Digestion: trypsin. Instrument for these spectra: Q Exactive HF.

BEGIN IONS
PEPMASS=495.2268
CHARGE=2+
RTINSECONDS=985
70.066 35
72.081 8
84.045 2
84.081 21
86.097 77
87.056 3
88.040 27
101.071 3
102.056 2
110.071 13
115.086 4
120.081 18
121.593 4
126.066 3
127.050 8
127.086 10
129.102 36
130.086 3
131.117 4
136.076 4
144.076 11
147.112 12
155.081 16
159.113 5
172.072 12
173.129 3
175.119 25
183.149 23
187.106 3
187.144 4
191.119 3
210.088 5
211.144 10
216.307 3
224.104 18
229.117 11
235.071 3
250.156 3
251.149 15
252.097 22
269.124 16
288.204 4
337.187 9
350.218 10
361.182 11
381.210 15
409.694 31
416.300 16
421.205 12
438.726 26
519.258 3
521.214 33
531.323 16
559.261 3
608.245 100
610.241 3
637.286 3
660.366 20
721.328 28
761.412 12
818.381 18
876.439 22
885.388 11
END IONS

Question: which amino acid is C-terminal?
The residue is arginine (R).

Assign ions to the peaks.
- immonium P, 70.066
- immonium L/I, 86.097
- a1, 87.056
- GP-28 internal, 127.086
- a2, 144.076
- GP internal, 155.081
- b2, 172.072
- y1, 175.119
- PL-28 internal, 183.149
- PL internal, 211.144
- b3-17, 252.097
- b3, 269.124
- y3, 361.182
- y7^2, 409.694
- y4, 521.214
- y5, 608.245
- y6, 721.328
- y7, 818.381

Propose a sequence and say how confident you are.
NGPLSC[Carbamidomethyl]GQ[Deamidated]R
Estimated confidence: confident
Not ruled out: none close

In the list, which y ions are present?
y1, y3, y4, y5, y6 and y7.

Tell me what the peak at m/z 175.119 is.
The peak at m/z 175.119 is the ion y1, which here means the last residue (R), charge 1+.

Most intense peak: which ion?
Assignment for m/z 608.245: y5, i.e. the last 5 residues (SCGQR), charge 1+.

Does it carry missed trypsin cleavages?
Missed sites: 0.